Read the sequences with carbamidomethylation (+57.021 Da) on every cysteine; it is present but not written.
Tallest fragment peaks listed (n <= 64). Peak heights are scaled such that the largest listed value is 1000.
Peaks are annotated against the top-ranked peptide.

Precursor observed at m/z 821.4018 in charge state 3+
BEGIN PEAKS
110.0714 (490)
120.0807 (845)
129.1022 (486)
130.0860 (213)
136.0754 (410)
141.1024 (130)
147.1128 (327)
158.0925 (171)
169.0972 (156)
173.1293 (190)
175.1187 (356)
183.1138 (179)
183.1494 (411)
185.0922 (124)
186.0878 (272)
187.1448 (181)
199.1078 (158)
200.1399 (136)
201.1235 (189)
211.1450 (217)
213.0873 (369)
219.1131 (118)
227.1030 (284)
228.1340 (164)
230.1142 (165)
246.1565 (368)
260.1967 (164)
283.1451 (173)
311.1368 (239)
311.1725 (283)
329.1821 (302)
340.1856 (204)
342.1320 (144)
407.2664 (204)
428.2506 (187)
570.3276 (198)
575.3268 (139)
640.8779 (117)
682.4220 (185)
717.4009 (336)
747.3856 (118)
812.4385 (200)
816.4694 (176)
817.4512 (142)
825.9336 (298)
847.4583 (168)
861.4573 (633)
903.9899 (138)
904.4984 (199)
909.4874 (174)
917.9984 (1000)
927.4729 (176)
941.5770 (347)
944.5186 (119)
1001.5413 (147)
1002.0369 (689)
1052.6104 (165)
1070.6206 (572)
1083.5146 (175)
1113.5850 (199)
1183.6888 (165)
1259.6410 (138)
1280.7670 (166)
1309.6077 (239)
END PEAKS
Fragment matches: 120.0807 immonium F; 129.1022 y(1)-H2O+; 130.0860 y(1)-NH3+; 136.0754 immonium Y; 147.1128 y(1)+; 173.1293 a(2)+; 183.1138 b(2)-H2O+; 201.1235 b(2)+; 260.1967 y(2)+; 311.1725 b(3)-H2O+; 329.1821 b(3)+; 342.1320 int PDE; 407.2664 y(3)+; 428.2506 b(4)+; 570.3276 y(4)+; 575.3268 b(5)+; 717.4009 y(5)+; 816.4694 y(6)+; 944.5186 y(7)+; 1001.5413 y(8)+; 1259.6410 y(11)+
Suggested sequence: VTQVFATDPDEGSNGQVFYFIK
Assignment confidence: 99%
Alternative assignments: n/a
Modifications: none; Molecular formula: C113H164N26O36; Explained intensity: 33%; Protein's organism: Homo sapiens; Neutral mass: 2461.184 Da

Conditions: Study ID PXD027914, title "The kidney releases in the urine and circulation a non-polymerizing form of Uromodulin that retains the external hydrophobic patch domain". The sample is from Homo sapiens. Recorded for this sample: material: urine; method: Orbitrap Exploris 480, FAIMS 3 compensation voltages, 180 min gradient. Digestion was done with trypsin. Which fragmentation method? HCD.